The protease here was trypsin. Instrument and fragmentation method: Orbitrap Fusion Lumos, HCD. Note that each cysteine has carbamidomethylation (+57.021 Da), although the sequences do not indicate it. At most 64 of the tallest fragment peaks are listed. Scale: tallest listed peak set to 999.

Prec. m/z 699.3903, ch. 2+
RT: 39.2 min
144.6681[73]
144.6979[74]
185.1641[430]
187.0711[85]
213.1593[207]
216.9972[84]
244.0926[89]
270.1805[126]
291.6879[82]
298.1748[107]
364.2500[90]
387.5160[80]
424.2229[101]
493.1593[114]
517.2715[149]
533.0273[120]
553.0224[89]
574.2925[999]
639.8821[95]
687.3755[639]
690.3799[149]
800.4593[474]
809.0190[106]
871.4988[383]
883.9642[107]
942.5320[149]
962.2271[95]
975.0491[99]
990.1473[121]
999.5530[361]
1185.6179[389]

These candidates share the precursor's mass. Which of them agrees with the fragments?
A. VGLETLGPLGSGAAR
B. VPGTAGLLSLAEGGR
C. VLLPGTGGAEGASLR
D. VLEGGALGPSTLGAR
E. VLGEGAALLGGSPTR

The answer is VLGEGAALLGGSPTR, option E.

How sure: 99%
What each peak is: y6 = 574.2925 | y7 = 687.3755 | y8 = 800.4593 | a2 = 185.1641 | y13 = 1185.6179 | y9 = 871.4988 | y11 = 999.5530 | b2 = 213.1593 | y5 = 517.2715 | y10 = 942.5320 | precursor-H2O++ = 690.3799 | b3 = 270.1805 | internal GEG = 244.0926 | internal GE = 187.0711